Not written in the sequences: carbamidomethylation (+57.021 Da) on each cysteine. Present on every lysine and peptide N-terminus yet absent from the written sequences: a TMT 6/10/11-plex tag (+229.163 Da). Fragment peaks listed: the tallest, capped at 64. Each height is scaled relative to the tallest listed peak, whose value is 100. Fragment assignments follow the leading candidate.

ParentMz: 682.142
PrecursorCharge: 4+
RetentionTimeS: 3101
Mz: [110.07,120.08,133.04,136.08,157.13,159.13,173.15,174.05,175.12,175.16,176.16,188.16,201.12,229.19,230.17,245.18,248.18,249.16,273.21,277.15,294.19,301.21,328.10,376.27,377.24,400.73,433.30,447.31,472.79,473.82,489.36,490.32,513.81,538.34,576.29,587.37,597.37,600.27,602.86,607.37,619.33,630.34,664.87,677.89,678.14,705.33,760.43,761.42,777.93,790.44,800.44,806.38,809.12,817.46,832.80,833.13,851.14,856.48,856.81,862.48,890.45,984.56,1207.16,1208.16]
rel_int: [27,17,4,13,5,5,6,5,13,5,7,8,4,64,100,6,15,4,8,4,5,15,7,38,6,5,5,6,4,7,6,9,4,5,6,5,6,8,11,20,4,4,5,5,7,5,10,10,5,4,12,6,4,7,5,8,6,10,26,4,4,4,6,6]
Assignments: 120.08 (immonium F) | 230.17 (cleaved tag) | 273.21 (a1) | 301.21 (b1) | 376.27 (y1) | 473.82 (y4^2) | 490.32 (y2) | 538.34 (y5^2) | 597.37 (y9^3) | 602.86 (y6^2) | 619.33 (b4) | 677.89 (p-17^4) | 678.14 (p-17^4 13C) | 761.42 (b10^2) | 809.12 (y15^3) | 890.45 (b12^2)
Best candidate: AFGNSTEKLDEEVKNK, probability 99%
Modified residues: only the fixed ones | Formula: C109[13C]16H205N25[15N]4O37 | Matched intensity: 37% | Bonds covered: 8 of 15 | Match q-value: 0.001 | Residues whose order the peaks leave open: F2-N4, S5-E7, K8-D10, V13-K14

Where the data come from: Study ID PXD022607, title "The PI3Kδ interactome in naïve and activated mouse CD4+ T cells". Sample organism: Mus musculus. Sample conditions: material: CD4+ T cell blasts; extract: streptavidin affinity purification; mixed: p110δ-AviTag vs control pull-down, unstimulated vs TCR-stimulated. enzyme=trypsin. The peptide ions were fragmented by HCD; the mass spectrometer was Q Exactive Plus.